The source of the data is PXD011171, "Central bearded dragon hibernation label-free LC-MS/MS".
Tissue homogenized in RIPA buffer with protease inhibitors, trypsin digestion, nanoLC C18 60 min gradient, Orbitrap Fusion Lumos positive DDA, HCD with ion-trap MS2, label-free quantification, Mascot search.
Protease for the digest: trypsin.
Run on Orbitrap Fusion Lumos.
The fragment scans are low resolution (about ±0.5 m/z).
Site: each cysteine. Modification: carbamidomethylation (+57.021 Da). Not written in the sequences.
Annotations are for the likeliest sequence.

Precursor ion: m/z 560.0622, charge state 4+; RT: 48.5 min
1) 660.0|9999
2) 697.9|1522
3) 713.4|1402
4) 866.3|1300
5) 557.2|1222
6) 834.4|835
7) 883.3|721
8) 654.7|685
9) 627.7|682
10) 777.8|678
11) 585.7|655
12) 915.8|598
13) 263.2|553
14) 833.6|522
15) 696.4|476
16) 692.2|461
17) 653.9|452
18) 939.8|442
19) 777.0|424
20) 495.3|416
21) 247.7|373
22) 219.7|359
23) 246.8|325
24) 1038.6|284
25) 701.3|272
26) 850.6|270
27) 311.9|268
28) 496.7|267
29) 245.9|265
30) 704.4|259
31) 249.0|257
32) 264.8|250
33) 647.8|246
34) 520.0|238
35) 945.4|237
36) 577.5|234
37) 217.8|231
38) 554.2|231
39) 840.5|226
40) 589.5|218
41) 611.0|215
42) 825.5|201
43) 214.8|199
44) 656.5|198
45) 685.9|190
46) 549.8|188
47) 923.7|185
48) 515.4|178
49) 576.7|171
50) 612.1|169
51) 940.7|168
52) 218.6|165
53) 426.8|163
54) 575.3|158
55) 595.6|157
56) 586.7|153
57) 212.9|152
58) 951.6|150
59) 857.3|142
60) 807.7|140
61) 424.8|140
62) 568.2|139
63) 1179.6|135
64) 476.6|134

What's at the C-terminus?
Residue: lysine (K).

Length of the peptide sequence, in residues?
It contains 20 residues.

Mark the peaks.
713.4 y6, 850.6 y7, 1038.6 y9, 520.0 y9 2+, 777.0 y14 2+, 883.3 y16 2+, 697.9 b19 3+, 696.4 y6-NH3, 554.2 b5-H2O, 866.3 b16-H2O 2+

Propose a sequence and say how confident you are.
FNPNVLKDSALSTHKPIEVK, 99%

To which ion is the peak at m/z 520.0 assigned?
m/z: 520.0 | Ion: y9 2+ | Description: the last 9 residues (STHKPIEVK), charge 2+